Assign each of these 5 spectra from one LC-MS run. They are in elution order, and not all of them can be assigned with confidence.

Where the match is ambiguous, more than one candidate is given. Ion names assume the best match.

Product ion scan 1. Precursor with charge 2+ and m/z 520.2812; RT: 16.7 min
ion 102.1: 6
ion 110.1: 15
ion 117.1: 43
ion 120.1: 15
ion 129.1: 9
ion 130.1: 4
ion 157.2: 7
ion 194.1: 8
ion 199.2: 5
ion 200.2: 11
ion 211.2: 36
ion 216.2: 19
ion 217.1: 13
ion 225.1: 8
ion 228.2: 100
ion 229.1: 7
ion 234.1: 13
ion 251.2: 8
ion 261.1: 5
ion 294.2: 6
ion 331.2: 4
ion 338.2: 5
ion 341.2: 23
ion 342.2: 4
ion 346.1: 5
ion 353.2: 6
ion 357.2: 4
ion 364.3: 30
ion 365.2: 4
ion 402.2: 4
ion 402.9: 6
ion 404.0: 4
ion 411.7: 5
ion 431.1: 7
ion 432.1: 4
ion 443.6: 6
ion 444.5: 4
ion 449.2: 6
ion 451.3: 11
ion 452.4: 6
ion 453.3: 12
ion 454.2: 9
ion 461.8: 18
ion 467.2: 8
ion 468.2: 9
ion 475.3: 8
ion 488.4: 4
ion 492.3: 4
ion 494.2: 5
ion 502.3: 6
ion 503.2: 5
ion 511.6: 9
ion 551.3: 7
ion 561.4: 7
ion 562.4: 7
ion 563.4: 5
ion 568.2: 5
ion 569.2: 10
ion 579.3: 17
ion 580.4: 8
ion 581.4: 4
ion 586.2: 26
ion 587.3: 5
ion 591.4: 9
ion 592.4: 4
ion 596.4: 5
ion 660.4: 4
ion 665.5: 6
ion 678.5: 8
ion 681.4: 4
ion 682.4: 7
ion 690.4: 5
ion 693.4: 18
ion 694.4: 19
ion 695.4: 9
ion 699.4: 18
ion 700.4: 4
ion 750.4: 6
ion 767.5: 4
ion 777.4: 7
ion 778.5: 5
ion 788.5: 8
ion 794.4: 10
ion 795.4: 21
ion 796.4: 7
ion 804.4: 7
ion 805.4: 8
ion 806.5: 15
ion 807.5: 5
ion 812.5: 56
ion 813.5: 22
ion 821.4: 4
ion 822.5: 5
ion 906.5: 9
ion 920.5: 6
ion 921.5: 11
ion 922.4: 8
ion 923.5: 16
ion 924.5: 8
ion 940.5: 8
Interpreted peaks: 102.1 [y1-18]; 110.1 [immonium H]; 120.1 [y1]; 200.2 [a2]; 211.2 [b2-17]; 216.2 [y2-18]; 228.2 [b2]; 234.1 [y2]; 341.2 [b3]; 449.2 [y4]; 511.6 [precursor-18^2+]; 569.2 [y5-17]; 586.2 [y5]; 587.3 [y5 M+1]; 591.4 [b5]; 592.4 [b5 M+1]; 660.4 [b6-18]; 678.5 [b6]; 681.4 [y6-18]; 682.4 [y6-17]; 699.4 [y6]; 700.4 [y6 M+1]; 788.5 [b7-18]; 794.4 [y7-18]; 795.4 [y7-17]; 796.4 [y7-17 M+1]; 806.5 [b7]; 807.5 [b7 M+1]; 812.5 [y7]; 813.5 [y7 M+1]; 920.5 [b8]; 923.5 [y8-17]; 924.5 [y8-17 M+1]; 940.5 [y8]
Matches: {"VQLLHSQNT": 0.99}
Chemical formula: C44H74N14O15; Share of listed intensity explained: 50%; Bond coverage: 8 of 8; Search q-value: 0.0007

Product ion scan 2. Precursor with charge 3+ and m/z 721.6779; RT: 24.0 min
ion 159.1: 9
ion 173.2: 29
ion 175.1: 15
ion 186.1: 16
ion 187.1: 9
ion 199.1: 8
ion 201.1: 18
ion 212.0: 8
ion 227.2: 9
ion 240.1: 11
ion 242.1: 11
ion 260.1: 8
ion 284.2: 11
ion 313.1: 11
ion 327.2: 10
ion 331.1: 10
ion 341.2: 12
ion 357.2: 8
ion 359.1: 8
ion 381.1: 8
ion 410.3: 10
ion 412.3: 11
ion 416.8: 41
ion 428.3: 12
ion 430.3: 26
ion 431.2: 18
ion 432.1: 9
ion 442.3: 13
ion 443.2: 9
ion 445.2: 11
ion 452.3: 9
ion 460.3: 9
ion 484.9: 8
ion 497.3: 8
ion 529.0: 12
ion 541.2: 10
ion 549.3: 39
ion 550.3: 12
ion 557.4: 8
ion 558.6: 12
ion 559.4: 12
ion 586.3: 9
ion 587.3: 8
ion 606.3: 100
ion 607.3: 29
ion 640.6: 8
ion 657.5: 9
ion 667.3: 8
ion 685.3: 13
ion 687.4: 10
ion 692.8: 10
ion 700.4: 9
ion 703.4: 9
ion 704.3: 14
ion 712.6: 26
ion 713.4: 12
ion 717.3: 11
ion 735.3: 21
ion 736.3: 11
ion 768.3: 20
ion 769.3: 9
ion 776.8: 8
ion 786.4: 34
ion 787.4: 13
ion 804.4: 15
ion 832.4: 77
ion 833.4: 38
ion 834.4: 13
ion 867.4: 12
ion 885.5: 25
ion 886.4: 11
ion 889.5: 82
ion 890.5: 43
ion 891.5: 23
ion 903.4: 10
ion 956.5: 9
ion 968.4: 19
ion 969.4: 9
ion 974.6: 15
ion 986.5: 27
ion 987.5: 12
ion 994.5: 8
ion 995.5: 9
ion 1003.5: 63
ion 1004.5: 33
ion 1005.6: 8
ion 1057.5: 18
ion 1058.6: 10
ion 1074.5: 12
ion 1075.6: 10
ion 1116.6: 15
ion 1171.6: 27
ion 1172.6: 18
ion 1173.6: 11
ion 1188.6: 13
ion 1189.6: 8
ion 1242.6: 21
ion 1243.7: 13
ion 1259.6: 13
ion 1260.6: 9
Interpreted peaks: 173.2 [a2]; 175.1 [y1]; 201.1 [b2]; 240.1 [b3-18]; 341.2 [b4-18]; 359.1 [b4]; 416.8 [y7^2+]; 430.3 [b5]; 452.3 [y3]; 541.2 [b6-18]; 549.3 [y4]; 550.3 [y4 M+1]; 606.3 [y5]; 607.3 [y5 M+1]; 685.3 [b8-18]; 703.4 [b8]; 735.3 [y6]; 736.3 [y6 M+1]; 786.4 [b9-18]; 787.4 [b9-18 M+1]; 804.4 [b9]; 832.4 [y7]; 833.4 [y7 M+1]; 885.5 [b10-18]; 886.4 [b10-18 M+1]; 889.5 [y8]; 890.5 [y8 M+1]; 903.4 [b10]; 956.5 [b11-18]; 974.6 [b11]; 994.5 [b21^2+]; 1003.5 [y9]; 1004.5 [y9 M+1]; 1057.5 [y10-17]; 1058.6 [y10-17 M+1]; 1074.5 [y10]; 1075.6 [y10 M+1]; 1188.6 [y11]; 1189.6 [y11 M+1]; 1259.6 [y12]; 1260.6 [y12 M+1]
Matches: {"VTGTAESGTVANANGPEGPNYR selected as M+1": 0.95}
Chemical formula: C89H140N28O35; Share of listed intensity explained: 58%; Bond coverage: 16 of 21; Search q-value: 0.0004; Source protein: Myozenin-3 (MYOZ3, Q8TDC0); Residues: 82-103

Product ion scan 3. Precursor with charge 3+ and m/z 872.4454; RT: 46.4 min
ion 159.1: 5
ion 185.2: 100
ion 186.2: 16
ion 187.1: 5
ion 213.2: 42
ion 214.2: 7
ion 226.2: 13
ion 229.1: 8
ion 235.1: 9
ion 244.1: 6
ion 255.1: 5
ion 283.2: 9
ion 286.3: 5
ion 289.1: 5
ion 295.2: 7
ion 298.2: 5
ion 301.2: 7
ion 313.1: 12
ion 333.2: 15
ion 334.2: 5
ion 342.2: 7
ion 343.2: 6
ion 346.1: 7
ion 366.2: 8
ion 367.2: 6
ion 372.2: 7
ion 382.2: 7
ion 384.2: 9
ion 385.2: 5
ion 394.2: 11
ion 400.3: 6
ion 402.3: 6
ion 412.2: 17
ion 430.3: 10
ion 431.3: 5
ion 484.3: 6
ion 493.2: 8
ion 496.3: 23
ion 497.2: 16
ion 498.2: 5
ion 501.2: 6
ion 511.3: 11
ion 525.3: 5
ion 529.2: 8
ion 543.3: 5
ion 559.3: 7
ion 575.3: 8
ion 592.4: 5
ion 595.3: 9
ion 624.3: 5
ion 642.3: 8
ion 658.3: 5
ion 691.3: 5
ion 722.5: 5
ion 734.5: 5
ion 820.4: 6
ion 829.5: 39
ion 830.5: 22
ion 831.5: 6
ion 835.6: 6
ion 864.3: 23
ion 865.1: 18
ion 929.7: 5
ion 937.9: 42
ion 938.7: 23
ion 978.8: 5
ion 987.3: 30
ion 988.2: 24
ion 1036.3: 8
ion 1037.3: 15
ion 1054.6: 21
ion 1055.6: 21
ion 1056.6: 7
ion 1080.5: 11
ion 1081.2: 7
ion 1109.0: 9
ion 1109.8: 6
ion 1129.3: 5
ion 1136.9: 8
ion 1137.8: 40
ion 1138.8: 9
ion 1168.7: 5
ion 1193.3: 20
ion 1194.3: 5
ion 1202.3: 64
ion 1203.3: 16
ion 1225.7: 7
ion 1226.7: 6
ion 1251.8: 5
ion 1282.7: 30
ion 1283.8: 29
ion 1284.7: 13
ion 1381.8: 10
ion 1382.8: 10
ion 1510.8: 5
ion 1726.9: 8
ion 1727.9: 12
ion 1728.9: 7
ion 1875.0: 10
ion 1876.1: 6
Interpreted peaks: 159.1 [immonium W]; 185.2 [a2]; 213.2 [b2]; 298.2 [y4^2+]; 333.2 [y2]; 342.2 [b3]; 496.3 [y3]; 525.3 [b6-18]; 543.3 [b6]; 595.3 [y4]; 624.3 [b7-18]; 642.3 [b7]; 658.3 [b13-18^2+]; 829.5 [y6]; 830.5 [y6 M+1]; 864.3 [y15^2+]; 937.9 [y16^2+]; 987.3 [y17^2+]; 1037.3 [y18^2+]; 1054.6 [y8]; 1080.5 [y19^2+]; 1109.0 [y20^2+]; 1137.8 [y21^2+]; 1168.7 [y9]; 1193.3 [y22-18^2+]; 1202.3 [y22^2+]; 1225.7 [y10]; 1226.7 [y10 M+1]; 1251.8 [y23^2+]; 1282.7 [y11]; 1283.8 [y11 M+1]; 1381.8 [y12]; 1382.8 [y12 M+1]; 1510.8 [y13]; 1727.9 [y15]; 1728.9 [y15 M+1]; 1875.0 [y16]; 1876.1 [y16 M+1]
Matches: {"LVEGGSVVFGC(+57.02)Q(+0.98)VGGNPKPHVYWK": 0.95}
Chemical formula: C120H179N31O33S; Share of listed intensity explained: 57%; Bond coverage: 19 of 23; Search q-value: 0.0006; Source protein: Titin (TTN, Q8WZ42); Residues: 1093-1116

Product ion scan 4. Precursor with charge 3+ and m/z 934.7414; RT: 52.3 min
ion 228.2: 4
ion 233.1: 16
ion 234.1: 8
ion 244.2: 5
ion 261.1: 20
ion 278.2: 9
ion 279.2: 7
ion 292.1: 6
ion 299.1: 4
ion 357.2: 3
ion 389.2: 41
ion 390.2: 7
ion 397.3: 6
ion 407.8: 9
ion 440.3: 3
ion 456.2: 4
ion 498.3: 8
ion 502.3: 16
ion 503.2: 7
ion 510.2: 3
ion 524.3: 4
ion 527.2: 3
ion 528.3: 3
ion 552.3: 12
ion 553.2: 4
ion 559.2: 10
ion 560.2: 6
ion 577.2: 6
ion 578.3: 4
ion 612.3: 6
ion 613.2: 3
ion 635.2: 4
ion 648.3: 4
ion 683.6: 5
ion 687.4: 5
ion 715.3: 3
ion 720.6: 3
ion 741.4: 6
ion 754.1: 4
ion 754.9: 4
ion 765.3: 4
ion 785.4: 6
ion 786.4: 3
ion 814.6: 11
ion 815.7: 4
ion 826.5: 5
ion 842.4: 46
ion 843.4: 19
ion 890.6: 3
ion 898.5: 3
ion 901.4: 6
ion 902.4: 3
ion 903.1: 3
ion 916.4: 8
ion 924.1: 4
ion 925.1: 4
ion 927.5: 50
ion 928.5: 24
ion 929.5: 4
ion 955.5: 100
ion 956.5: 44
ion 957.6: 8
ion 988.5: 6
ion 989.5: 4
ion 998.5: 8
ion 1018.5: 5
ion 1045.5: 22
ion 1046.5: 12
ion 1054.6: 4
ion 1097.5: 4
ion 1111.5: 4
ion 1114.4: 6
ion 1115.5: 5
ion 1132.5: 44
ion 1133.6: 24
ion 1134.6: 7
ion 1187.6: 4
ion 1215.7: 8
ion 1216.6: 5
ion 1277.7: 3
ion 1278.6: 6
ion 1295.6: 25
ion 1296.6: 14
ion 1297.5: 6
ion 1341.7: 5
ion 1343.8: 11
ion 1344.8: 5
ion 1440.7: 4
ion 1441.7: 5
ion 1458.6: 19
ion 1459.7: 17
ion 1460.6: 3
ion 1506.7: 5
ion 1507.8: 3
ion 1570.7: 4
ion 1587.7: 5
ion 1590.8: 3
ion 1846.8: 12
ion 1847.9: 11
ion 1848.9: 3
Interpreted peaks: 397.3 [y3]; 498.3 [y4]; 502.3 [b4]; 503.2 [b4 M+1]; 559.2 [b5]; 612.3 [y5]; 648.3 [y11^2+]; 741.4 [y6]; 754.1 [b12^2+]; 842.4 [b7]; 843.4 [b7 M+1]; 898.5 [b15-18^2+]; 901.4 [y7]; 902.4 [y7 M+1]; 924.1 [y15^2+]; 927.5 [a8]; 955.5 [b8]; 956.5 [b8 M+1]; 988.5 [y8]; 989.5 [y8 M+1]; 1045.5 [y9]; 1046.5 [y9 M+1]; 1132.5 [y10]; 1133.6 [y10 M+1]; 1187.6 [a10]; 1215.7 [b10]; 1216.6 [b10 M+1]; 1295.6 [y11]; 1296.6 [y11 M+1]; 1343.8 [b11]; 1344.8 [b11 M+1]; 1458.6 [y12]; 1459.7 [y12 M+1]; 1506.7 [b12]; 1507.8 [b12 M+1]; 1846.8 [y15]; 1847.9 [y15 M+1]
Matches: {"TREDGPWIPYQYYSGSC(+57.02)ENTYSK selected as M+1": 0.60, "TREDGPWIPYQ(+0.98)YYSGSC(+57.02)ENTYSK": 0.25, "anything else": 0.15}
Source protein: Laminin subunit gamma-1 (LAMC1, P11047); Residues: 166-188

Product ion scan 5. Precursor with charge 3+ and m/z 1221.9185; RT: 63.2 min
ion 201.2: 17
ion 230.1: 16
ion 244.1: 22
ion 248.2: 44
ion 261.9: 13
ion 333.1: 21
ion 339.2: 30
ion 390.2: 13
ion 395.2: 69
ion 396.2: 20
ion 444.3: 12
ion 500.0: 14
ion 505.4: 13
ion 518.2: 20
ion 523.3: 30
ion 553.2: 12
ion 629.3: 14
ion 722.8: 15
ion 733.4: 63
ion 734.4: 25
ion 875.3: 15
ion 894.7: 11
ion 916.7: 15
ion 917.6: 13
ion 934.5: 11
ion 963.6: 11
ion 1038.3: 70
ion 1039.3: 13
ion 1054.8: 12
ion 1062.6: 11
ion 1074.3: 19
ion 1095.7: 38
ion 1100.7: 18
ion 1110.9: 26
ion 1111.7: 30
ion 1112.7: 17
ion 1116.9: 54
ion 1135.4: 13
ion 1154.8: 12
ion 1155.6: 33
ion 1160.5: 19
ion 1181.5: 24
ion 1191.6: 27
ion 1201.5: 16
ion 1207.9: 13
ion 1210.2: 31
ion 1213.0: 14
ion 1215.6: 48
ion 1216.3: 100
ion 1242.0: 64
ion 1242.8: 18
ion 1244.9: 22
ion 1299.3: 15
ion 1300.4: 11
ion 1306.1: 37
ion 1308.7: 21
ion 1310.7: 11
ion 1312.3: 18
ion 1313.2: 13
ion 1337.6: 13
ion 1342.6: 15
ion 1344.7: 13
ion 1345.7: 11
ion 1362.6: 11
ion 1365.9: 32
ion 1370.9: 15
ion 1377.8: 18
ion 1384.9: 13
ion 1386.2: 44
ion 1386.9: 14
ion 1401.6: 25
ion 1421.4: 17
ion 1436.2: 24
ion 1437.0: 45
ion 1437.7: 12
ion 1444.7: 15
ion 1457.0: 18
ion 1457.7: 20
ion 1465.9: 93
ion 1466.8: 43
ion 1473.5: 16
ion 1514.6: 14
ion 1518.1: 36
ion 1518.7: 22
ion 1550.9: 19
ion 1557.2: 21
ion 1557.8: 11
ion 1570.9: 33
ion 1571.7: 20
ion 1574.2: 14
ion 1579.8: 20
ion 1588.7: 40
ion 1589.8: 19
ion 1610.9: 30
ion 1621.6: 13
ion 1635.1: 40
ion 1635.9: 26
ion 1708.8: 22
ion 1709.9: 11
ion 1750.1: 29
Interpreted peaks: 201.2 [b2]; 248.2 [y2]; 395.2 [y3]; 396.2 [y3 M+1]; 444.3 [b4]; 523.3 [y4]; 629.3 [b6]; 733.4 [y6]; 734.4 [y6 M+1]; 875.3 [b8-18]; 1038.3 [y18^2+]; 1062.6 [y9]; 1095.7 [y19^2+]; 1116.9 [y28^3+]; 1181.5 [b10]; 1215.6 [precursor-18^3+]; 1242.0 [y21^2+]; 1244.9 [b21^2+]; 1306.1 [y22^2+]; 1365.9 [b23^2+]; 1386.2 [y23^2+]; 1436.2 [y24^2+]; 1444.7 [y12]; 1465.9 [b25^2+]; 1473.5 [b12]; 1518.1 [y25^2+]; 1570.9 [b27^2+]; 1588.7 [b13]; 1589.8 [b13 M+1]; 1635.1 [b28^2+]
Matches: {"AEDQGQYTC(+57.02)KYEDLETSAELRIEAEPIQFTK selected as M+1": 0.95}
Chemical formula: C158H244N40O58S; Share of listed intensity explained: 44%; Bond coverage: 18 of 30; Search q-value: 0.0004; Source protein: Titin (TTN, Q8WZ42); Residues: 9735-9765

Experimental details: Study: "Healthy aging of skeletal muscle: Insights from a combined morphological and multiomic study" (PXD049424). Sample origin: Homo sapiens. Recorded for this sample: material: skeletal muscle biopsy; clinical group: healthy (no neuromuscular disorder); extract: whole tissue protein lysate, tryptic digest. Peptides were produced with trypsin as the protease. Mass spectrometer Orbitrap Fusion Lumos, fragmentation HCD. The fragment scans are low resolution (about ±0.5 m/z).